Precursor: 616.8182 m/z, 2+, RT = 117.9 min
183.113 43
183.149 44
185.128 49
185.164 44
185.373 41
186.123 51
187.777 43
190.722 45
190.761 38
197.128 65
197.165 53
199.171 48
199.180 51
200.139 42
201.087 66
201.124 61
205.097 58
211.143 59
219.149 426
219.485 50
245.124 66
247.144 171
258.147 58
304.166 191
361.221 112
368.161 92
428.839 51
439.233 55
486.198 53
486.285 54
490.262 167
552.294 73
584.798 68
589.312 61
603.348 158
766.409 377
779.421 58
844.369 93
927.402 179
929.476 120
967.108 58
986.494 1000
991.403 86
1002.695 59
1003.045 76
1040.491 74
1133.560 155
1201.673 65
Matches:
  VFGYYIEVSR - 0.99
PTMs: none
Mass error: -1.5 ppm
Bonds covered: 7 of 9
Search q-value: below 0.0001
Neutral mass: 1231.622 Da
Annotated peaks: 986.494: y8, 219.149: a2, 766.409: y6, 304.166: b3, 247.144: b2, 490.262: y4, 603.348: y5, 1133.560: y9, 929.476: y7, 361.221: y3, 368.161: int. FGY, 245.124: y2-NH3, 205.097: int. FG

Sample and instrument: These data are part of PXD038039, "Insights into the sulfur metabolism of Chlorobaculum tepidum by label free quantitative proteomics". Derived from Chlorobaculum tepidum TLS. enzyme=trypsin. Ions fragmented via HCD.